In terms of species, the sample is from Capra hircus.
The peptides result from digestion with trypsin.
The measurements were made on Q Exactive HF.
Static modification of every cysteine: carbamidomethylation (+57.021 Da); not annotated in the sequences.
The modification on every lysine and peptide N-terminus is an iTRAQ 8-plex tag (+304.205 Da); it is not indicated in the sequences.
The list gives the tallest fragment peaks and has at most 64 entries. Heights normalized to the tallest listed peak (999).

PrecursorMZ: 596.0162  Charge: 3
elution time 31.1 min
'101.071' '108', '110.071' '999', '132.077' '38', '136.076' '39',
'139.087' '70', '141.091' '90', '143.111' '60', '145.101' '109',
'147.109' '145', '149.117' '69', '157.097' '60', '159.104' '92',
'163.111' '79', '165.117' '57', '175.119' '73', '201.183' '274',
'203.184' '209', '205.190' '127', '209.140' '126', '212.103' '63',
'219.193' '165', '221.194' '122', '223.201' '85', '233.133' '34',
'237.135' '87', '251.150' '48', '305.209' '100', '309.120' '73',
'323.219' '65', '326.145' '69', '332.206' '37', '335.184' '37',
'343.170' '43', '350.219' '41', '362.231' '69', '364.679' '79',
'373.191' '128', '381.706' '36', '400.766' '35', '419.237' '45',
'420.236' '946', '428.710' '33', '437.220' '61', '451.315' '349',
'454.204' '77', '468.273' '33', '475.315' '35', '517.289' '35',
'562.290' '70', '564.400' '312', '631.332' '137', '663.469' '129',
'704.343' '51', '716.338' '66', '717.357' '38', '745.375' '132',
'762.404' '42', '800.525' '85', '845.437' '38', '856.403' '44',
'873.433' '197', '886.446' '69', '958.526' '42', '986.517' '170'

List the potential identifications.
{"DPNNQLHVIK": 0.99}

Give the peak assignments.
mz,ion
451.315,y_1
564.400,y_2
663.469,y_3
800.525,y_4
400.766,y_4^2
420.236,b_1
517.289,b_2
631.332,b_3
745.375,b_4
873.433,b_5
986.517,b_6
562.290,b_7^2
856.403,b_5-17
845.437,a_5
958.526,a_6
209.140,internal HV-28
212.103,internal PN
237.135,internal HV
251.150,internal LH
326.145,internal PNN
350.219,internal LHV
454.204,internal PNNQ
704.343,internal PNNQLH
101.071,immonium Q
110.071,immonium H
305.209,intact tag